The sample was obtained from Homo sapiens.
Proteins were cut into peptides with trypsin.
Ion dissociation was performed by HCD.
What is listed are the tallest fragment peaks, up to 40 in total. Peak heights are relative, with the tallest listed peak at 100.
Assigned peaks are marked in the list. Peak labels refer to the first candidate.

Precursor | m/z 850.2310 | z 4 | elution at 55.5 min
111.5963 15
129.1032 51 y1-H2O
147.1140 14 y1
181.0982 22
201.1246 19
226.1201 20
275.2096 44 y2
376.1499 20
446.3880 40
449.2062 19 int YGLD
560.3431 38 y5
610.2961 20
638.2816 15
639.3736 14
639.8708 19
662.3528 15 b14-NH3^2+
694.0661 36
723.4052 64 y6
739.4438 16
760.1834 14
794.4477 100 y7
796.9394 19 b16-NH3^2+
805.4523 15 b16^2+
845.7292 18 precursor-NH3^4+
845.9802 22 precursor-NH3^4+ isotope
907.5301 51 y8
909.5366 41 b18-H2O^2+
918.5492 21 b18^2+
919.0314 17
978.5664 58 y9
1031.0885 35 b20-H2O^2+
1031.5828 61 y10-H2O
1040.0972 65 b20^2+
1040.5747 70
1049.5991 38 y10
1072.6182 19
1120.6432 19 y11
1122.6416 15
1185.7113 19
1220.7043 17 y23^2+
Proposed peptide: QATKDAGTIAGLNVLRIINEPTAAAIAYGLDKK as its M+1 isotope
Confidence: good
Chemical formula: C150H254N42O47 | Bonds covered: 13 of 32 | Taxon: Homo sapiens | Precursor neutral mass: 3396.895 Da (M+1 peak)